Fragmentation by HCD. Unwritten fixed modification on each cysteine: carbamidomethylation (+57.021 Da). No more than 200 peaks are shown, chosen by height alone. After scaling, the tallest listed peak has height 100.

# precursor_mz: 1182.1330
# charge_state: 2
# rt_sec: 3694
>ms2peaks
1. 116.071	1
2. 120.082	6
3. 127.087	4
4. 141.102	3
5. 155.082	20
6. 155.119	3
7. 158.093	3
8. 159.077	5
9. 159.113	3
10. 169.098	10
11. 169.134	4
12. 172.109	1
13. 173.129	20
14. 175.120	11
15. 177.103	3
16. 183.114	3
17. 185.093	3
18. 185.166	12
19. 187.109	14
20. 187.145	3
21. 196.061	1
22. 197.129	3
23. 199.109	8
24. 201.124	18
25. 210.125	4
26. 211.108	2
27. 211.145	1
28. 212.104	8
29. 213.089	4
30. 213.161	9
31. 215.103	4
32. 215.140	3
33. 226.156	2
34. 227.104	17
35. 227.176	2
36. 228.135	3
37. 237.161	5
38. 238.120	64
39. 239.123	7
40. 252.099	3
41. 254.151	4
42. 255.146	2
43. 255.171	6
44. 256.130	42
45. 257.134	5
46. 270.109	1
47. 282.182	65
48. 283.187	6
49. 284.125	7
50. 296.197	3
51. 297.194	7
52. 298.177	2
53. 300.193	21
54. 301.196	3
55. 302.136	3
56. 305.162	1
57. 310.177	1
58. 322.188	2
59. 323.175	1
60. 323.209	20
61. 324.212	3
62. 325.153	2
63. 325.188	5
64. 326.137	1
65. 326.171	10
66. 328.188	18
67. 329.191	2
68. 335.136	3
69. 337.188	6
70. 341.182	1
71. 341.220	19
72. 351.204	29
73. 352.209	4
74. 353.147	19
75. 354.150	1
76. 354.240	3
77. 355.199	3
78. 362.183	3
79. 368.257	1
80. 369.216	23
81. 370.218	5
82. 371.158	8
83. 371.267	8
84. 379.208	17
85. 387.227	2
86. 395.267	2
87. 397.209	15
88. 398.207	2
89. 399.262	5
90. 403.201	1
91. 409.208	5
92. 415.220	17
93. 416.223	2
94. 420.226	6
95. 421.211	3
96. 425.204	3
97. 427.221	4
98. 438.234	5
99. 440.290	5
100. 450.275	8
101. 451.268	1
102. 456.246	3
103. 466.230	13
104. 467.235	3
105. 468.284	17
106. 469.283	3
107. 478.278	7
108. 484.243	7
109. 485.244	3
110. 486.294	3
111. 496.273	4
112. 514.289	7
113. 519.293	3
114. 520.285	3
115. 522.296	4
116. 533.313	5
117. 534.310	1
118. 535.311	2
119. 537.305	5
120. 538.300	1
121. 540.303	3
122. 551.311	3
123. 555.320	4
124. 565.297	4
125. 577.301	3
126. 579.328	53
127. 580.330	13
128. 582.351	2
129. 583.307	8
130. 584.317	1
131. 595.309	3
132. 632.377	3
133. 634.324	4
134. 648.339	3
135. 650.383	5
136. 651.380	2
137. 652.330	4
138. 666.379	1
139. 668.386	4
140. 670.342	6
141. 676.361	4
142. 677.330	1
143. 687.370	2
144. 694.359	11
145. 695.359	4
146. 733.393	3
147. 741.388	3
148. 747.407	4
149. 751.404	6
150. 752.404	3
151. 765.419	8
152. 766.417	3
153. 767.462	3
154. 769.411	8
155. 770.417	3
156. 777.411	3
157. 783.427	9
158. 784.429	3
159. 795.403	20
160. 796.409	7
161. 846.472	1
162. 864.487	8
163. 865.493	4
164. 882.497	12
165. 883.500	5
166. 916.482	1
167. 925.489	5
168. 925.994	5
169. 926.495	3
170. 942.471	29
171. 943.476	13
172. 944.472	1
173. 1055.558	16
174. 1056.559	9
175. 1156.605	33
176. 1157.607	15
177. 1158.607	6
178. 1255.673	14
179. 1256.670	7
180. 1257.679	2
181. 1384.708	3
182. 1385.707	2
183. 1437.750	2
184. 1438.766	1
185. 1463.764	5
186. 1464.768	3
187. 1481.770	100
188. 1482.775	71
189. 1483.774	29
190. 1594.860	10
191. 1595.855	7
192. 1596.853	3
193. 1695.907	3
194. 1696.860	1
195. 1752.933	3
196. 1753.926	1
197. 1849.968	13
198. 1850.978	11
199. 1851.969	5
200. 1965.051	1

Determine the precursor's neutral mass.
With 1.00728 as the proton mass, (m/z − 1.00728) × 2 = 2362.251 Da.

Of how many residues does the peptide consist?
Peptide length = 22 residues.

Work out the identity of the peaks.
175.120 [y1 +R], 322.188 [y2 +F], 379.208 [y3 +G], 478.278 [y4 +V], 579.328 [y5 +T], 694.359 [y6 +D], 795.403 [y7 +T], 942.471 [y8 +F], 1055.558 [y9 +L], 1156.605 [y10 +T], 1255.673 [y11 +V], 1384.708 [y12 +E], 1481.770 [y13 +P], 741.388 [y13^2], 1594.860 [y14 +L], 1695.907 [y15 +T], 1752.933 [y16 +G], 1849.968 [y17 +P], 925.489 [y17^2], 187.109 [b2 +VS], 300.193 [b3 +L], 399.262 [b4 +V], 514.289 [b5 +D], 769.411 [b8 +PGT], 882.497 [b9 +L], 158.093 [y1-17], 305.162 [y2-17], 362.183 [y3-17], 677.330 [y6-17], 1463.764 [y13-18], 916.482 [y17-18^2], 169.098 [b2-18], 282.182 [b3-18], 751.404 [b8-18], 864.487 [b9-18], 159.113 [a2], 371.267 [a4], 486.294 [a5], 127.087 [int(PG-28)], 155.082 [int(PG)], 159.077 [int(GT)], 173.129 [int(SL-28)], 183.114 [int(SL-18)], 185.093 [int(DP-28)], 185.166 [int(LV-28)], 187.145 [int(TL-28)], 197.129 [int(TL-18)], 199.109 [int(PE-28)], 201.124 [int(SL)], 211.145 [int(LP)], 213.089 [int(DP)], 213.161 [int(LV)], 215.103 [int(VD)], 215.140 [int(TL)], 227.104 [int(PE)], 238.120 [int(PGT-18)], 256.130 [int(PGT)], 270.109 [int(DPG)], 326.171 [int(PEV)], 328.188 [int(LVD)], 369.216 [int(PGTL)], 371.158 [int(DPGT)], 415.220 [int(SLVD)], 427.221 [int(PEVT)], 540.303 [int(PEVTL)], 595.309 [int(PGTLPE)], 687.370 [int(PEVTLF)], 120.082 [imm(F)], 239.123 [int(PGT-18) iso1], 257.134 [int(PGT) iso1], 283.187 [b3-18 iso1], 301.196 [b3 iso1], 329.191 [int(LVD) iso1], 370.218 [int(PGTL) iso1], 416.223 [int(SLVD) iso1], 580.330 [y5 iso1], 695.359 [y6 iso1], 752.404 [b8-18 iso1], 770.417 [b8 iso1], 796.409 [y7 iso1], 865.493 [b9-18 iso1], 883.500 [b9 iso1], 925.994 [y17^2 iso1], 926.495 [y17^2 iso2], 943.476 [y8 iso1], 944.472 [y8 iso2], 1056.559 [y9 iso1], 1157.607 [y10 iso1], 1158.607 [y10 iso2], 1256.670 [y11 iso1], 1257.679 [y11 iso2], 1385.707 [y12 iso1], 1464.768 [y13-18 iso1], 1482.775 [y13 iso1], 1483.774 [y13 iso2], 1595.855 [y14 iso1], 1596.853 [y14 iso2], 1753.926 [y16 iso1], 1850.978 [y17 iso1], 1851.969 [y17 iso2]

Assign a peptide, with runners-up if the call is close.
1. VSLVDPGTLPEVTLFTDTVGFR 99%

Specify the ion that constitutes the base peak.
At m/z 1481.770 the ion is y13, which denotes the last 13 residues (PEVTLFTDTVGFR), charge 1+.

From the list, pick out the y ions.
y1, y2, y3, y4, y5, y6, y7, y8, y9, y10, y11, y12, y13, y14, y15, y16 and y17.

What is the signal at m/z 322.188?
Peak at m/z 322.188, assigned y2: the last 2 residues (FR), charge 1+.